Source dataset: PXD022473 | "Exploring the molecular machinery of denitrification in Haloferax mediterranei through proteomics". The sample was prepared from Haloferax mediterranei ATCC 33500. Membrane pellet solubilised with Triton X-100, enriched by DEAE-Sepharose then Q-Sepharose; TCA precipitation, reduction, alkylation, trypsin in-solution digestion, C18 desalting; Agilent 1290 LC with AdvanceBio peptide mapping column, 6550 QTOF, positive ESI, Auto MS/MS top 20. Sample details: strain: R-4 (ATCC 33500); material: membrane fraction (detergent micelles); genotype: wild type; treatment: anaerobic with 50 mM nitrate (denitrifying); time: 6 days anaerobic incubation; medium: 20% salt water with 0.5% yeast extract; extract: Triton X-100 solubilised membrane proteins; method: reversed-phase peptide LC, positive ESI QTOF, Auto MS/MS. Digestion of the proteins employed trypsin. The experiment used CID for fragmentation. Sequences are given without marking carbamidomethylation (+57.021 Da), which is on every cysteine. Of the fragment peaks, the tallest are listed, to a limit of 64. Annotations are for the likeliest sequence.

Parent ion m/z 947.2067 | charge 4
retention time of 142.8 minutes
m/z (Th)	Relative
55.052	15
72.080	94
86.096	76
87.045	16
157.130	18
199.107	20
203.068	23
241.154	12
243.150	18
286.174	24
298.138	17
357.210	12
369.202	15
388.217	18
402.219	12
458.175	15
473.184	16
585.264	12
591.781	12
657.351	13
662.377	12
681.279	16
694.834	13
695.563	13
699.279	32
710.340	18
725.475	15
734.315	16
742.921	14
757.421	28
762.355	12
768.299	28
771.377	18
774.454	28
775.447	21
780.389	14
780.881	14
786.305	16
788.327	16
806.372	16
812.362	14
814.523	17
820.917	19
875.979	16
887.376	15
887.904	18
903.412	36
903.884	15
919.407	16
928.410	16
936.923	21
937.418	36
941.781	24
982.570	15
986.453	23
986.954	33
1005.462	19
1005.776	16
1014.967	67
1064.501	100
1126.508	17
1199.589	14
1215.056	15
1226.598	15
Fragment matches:
y6	806.37
y7	903.41
y14++	887.38
y15++	936.92
y16++	986.45
y17++	1014.97
y18++	1064.50
y21++	1215.06
b3	286.17
b7	774.45
b14++	780.39
y15-NH3++	928.41
b7-NH3	757.42
b11-H2O	1226.60
b14-H2O++	771.38
b15-H2O++	820.92
int. DS	203.07
Imm-V	72.08
Imm-L/I	86.10
y15++ iso1	937.42
y16++ iso1	986.95
Top hit: TALFGK[+43.0058]LPEDEIDSVVGVVENFEDHVPEWMANR
Confidence: 0.35